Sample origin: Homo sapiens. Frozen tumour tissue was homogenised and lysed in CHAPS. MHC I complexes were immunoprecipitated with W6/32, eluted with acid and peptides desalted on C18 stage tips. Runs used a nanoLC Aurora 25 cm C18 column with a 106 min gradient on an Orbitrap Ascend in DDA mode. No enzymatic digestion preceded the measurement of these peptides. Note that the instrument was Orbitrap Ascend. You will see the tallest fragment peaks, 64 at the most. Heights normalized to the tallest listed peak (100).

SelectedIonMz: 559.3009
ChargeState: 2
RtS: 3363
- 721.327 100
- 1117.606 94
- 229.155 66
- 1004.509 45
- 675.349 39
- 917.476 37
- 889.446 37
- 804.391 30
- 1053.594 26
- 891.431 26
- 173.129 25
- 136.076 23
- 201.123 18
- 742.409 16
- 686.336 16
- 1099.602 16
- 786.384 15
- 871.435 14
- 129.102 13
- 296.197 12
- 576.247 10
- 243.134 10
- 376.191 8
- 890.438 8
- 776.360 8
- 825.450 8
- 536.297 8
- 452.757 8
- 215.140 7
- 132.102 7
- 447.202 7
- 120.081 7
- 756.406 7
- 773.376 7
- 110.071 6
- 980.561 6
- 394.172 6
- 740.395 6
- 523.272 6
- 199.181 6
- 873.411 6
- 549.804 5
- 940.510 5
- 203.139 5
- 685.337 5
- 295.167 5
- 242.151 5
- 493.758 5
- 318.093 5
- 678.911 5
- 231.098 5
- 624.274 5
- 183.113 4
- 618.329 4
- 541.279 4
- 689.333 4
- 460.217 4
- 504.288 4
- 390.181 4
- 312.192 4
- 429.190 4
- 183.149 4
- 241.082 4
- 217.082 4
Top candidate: ISIEGNKM(ox)PL
Match probability: 0.99
Modifications: oxidation on M8; Formula: C48H84N12O16S; Monoisotopic mass: 1116.5849 Da; Error: +2.1 ppm; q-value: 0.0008; Protein match: Protein IWS1 homolog (IWS1, Q96ST2); Measured neutral mass: 1116.587 Da; Stretches of unproven order: none
Annotation: 132.102 = y1; 229.155 = y2; 376.191 = y3; 504.288 = y4; 618.329 = y5; 675.349 = y6; 804.391 = y7; 917.476 = y8; 1004.509 = y9; 201.123 = b2; 742.409 = b7; 889.446 = b8; 493.758 = b9++; 312.192 = y3-CH4SO; 740.395 = y7-CH4SO; 786.384 = y7-H2O; 940.510 = y9-CH4SO; 183.113 = b2-H2O; 296.197 = b3-H2O; 825.450 = b8-CH4SO; 871.435 = b8-H2O; 173.129 = a2; 215.140 = internal IE-CO; 243.134 = internal IE; 390.181 = internal NKM(ox); 447.202 = internal GNKM(ox)